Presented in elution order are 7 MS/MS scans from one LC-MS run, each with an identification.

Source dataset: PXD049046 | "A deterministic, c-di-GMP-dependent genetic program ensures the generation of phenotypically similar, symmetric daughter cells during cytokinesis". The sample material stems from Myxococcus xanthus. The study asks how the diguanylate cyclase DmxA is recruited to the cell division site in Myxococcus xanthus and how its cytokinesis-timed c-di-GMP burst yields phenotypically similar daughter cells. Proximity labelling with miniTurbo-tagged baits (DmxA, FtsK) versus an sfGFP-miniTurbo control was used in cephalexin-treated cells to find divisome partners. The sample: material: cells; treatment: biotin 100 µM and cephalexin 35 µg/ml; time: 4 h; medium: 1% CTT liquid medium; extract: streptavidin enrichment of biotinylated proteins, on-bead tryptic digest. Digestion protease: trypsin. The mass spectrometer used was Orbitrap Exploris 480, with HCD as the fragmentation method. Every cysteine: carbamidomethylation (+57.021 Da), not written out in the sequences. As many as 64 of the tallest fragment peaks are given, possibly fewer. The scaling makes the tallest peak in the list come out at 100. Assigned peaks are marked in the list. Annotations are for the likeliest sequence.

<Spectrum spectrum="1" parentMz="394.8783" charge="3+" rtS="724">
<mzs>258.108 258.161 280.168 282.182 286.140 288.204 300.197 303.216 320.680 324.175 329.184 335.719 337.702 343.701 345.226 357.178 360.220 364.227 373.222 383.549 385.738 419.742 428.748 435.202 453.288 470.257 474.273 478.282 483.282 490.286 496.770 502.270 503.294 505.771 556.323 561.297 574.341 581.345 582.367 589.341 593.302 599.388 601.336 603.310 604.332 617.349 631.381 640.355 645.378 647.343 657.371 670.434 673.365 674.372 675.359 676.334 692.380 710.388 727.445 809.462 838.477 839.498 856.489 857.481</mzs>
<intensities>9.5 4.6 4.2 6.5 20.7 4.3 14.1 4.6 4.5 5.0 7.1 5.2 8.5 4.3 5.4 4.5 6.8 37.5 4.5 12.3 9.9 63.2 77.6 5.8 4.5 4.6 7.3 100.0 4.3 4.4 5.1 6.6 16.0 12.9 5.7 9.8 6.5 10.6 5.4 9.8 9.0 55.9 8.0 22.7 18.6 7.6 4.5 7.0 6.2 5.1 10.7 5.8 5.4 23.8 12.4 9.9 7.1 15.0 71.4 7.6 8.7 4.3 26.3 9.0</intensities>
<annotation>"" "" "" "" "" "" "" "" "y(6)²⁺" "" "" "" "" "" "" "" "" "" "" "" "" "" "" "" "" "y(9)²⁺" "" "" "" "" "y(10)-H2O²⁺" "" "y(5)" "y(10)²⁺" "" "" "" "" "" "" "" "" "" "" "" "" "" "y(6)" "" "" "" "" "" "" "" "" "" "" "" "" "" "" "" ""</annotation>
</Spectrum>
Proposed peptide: TAAADLHTVAGR (probable)

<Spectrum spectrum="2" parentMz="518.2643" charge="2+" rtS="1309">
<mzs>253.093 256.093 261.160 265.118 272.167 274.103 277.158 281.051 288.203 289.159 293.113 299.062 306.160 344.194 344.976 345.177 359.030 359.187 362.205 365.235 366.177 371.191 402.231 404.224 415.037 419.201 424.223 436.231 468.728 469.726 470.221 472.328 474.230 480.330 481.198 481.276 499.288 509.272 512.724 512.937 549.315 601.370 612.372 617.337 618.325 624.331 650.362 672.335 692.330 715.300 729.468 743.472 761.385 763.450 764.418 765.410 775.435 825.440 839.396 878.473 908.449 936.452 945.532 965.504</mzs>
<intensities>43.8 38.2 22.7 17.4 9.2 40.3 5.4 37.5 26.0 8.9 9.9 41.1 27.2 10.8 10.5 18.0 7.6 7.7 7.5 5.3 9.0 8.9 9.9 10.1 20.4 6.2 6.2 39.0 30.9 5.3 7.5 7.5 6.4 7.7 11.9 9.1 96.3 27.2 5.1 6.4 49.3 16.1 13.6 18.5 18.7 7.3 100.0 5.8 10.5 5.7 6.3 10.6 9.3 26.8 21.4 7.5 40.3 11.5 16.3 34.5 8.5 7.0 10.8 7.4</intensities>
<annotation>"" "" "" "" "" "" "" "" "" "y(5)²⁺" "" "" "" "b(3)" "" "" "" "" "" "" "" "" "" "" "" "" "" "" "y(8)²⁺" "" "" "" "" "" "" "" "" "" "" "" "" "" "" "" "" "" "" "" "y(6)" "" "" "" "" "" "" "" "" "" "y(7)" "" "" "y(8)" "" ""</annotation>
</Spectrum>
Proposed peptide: VPFDVEAMK (probable)
Likely co-fragmented peptide: ASDLTIFNR [z=2] - b(3) 274.103, y(3) 436.231, y(4) 549.315, y(5) 650.362, y(6) 763.450, y(7) 878.473, y(8) 965.504

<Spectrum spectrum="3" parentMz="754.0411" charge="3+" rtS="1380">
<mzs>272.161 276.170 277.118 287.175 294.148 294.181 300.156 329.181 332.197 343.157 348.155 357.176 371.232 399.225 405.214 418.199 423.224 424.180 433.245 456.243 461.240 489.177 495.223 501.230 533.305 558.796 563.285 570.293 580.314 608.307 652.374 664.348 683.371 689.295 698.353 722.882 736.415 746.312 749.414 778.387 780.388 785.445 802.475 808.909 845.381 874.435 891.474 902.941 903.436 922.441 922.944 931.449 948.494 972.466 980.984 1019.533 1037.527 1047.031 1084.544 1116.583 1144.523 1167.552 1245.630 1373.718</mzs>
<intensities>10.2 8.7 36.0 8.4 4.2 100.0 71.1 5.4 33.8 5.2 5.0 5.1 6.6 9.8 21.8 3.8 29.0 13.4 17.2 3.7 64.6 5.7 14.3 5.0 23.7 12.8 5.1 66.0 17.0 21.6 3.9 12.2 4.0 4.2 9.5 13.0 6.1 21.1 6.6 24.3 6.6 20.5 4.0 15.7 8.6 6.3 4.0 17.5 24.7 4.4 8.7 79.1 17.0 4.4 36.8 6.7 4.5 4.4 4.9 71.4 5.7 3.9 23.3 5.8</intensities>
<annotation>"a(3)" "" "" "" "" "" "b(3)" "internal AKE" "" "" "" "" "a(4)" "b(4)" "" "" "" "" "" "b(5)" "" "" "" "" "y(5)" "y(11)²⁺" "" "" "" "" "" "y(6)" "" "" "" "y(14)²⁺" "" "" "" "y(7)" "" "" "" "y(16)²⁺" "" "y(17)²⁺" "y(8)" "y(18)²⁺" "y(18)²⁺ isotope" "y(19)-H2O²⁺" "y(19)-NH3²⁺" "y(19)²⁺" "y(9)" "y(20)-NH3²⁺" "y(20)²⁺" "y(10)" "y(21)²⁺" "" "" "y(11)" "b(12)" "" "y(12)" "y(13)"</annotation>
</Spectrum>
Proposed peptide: GEIVGGMGDAKEPAGLNMGSTLR (secure)

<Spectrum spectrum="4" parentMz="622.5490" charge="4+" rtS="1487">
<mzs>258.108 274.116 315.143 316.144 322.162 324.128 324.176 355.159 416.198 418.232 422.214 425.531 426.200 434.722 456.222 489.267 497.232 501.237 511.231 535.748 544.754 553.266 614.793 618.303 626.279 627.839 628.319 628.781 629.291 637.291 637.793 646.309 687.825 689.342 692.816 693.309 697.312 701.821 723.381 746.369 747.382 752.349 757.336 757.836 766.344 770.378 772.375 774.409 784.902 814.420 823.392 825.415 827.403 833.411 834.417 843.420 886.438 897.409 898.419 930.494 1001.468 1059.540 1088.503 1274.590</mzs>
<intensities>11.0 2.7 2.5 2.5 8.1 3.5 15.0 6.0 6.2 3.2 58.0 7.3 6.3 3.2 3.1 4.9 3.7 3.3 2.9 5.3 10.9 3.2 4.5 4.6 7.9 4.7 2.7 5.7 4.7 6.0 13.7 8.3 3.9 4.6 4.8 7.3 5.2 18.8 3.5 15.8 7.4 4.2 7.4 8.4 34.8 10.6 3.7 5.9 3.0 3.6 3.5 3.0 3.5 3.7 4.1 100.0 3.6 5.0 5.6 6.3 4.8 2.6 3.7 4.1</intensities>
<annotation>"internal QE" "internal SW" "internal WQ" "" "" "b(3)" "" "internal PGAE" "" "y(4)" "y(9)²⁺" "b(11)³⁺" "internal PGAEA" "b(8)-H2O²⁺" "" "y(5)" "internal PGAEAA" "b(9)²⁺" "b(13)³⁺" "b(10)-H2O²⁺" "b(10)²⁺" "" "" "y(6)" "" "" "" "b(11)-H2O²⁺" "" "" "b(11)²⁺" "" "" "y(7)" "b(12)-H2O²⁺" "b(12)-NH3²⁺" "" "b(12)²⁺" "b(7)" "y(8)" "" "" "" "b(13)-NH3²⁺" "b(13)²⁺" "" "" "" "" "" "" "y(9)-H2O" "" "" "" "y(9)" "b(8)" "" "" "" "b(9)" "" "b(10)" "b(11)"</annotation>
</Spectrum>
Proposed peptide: HGEKGTLYDSWQEIPGAEAAEAK (secure)

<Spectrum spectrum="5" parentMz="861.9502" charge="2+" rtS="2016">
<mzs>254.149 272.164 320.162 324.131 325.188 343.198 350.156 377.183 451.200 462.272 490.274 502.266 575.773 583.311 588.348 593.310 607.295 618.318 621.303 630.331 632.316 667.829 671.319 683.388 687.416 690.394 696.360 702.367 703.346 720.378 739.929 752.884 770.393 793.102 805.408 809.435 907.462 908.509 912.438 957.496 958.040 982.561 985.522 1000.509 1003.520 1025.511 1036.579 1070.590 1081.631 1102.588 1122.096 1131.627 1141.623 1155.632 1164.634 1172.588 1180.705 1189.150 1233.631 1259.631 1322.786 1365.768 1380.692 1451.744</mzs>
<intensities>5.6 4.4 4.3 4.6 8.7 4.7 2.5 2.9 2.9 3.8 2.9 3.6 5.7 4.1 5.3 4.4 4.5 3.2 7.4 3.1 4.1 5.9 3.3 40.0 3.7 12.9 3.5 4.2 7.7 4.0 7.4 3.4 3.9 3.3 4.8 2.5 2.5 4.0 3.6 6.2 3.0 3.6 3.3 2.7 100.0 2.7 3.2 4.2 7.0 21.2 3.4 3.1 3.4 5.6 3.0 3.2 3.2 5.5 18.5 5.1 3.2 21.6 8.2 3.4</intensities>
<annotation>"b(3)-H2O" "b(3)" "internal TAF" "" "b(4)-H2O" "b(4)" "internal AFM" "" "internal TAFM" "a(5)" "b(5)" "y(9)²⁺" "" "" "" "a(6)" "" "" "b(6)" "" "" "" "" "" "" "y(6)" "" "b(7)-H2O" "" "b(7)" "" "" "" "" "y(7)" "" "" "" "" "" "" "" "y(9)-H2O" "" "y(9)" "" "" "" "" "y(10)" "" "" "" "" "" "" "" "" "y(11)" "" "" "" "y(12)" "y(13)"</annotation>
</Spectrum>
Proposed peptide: GITAFMVPTDTPGFIR (probable)
Likely co-fragmented peptide: AHDYALVHQDIAAVVEASRPVPVK [z=3] - b(3) 324.131, b(6) 671.319, y(10) 1081.631, y(11) 1180.705, y(13) 1322.786

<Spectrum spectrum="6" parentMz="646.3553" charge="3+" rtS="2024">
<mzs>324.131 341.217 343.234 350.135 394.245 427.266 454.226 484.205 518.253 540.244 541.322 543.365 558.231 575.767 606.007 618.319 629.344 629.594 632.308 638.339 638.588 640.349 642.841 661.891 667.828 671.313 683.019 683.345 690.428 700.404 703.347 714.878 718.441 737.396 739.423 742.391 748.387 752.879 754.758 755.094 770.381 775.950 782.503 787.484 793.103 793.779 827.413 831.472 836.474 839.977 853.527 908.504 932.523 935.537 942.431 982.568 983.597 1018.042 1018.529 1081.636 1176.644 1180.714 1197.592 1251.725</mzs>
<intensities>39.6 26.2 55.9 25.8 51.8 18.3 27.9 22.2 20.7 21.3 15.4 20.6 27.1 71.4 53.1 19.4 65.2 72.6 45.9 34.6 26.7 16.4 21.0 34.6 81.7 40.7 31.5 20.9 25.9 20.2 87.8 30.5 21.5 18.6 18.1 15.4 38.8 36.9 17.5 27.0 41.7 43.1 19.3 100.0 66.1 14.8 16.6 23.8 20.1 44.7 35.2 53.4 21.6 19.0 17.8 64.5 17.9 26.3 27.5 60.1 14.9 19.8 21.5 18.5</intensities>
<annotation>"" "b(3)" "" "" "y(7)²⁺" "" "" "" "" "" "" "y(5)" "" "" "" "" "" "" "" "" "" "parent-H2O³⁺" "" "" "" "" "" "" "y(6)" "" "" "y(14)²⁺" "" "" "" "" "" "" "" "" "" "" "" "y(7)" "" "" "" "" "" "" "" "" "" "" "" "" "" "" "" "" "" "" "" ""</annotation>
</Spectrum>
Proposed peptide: LQVPAPGVDDSAPFALIAR (probable)
Likely co-fragmented peptide: AHDYALVHQDIAAVVEASRPVPVK [z=4] - b(3) 324.131, y(3) 343.234, b(5) 558.231, b(6) 671.313, b(7) 770.381, y(8) 853.527, y(9) 982.568, y(10) 1081.636

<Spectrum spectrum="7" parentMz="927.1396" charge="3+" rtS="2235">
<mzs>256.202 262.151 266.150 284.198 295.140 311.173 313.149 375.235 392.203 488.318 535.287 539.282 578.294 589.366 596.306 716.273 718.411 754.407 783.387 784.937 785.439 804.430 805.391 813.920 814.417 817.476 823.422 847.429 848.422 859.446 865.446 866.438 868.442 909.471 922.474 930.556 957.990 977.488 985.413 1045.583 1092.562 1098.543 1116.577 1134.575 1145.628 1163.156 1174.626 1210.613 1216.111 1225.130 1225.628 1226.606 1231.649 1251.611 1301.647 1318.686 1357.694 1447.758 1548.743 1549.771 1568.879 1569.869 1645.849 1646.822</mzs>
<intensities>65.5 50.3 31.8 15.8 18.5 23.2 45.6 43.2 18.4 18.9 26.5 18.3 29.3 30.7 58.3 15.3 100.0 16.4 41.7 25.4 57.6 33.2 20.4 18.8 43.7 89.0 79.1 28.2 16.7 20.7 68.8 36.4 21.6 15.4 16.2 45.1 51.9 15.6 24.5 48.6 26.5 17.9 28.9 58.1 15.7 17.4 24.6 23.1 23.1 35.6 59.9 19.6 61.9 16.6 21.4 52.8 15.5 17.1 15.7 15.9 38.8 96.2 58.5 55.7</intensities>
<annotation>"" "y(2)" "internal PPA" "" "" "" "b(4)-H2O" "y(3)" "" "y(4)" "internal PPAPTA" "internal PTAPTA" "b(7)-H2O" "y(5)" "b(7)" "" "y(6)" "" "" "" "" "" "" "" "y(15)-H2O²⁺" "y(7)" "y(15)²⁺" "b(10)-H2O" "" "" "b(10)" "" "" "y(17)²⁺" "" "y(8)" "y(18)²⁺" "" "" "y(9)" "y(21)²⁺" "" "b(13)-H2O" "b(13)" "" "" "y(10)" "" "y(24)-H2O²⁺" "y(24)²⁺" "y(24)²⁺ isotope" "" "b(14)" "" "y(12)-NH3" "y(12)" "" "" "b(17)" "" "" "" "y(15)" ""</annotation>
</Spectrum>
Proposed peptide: AASTPPAPTAPTAPTESGEDLVETLLSR (secure)